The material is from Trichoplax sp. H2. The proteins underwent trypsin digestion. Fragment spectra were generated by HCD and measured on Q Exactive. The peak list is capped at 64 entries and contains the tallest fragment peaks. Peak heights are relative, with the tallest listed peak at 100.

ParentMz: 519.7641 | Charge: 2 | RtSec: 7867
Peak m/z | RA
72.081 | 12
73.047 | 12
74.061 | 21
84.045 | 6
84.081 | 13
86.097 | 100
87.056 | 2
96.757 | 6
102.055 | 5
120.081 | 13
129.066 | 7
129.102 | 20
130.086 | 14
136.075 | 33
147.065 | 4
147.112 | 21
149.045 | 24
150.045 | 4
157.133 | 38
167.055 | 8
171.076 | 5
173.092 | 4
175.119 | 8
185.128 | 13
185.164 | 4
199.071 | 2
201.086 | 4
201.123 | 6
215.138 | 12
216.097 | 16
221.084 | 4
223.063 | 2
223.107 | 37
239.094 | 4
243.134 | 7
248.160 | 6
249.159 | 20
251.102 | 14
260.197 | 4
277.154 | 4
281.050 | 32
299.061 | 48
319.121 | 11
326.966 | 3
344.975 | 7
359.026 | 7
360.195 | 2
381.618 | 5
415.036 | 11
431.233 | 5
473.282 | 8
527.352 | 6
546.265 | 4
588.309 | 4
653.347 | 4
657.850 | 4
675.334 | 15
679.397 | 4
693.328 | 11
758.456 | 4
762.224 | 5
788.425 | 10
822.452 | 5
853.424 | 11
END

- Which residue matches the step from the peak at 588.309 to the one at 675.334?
  The residue mass of serine (S) is 87.032, which matches the gap of 87.025.

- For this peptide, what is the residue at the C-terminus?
  Arginine, written R.

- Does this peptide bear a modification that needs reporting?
  Nope.

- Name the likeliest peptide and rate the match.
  {"SYLSDIANR": "99%"}

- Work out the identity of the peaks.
  imm L/I 86.10; imm N 87.06; imm Y 136.08; y1+ 175.12; a2+ 223.11; b2+ 251.10; y3+ 360.20; y4+ 473.28; y5+ 588.31; y6+ 675.33; y7+ 788.43

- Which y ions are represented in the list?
  y1, y3, y4, y5, y6 and y7.

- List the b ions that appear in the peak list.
  b2.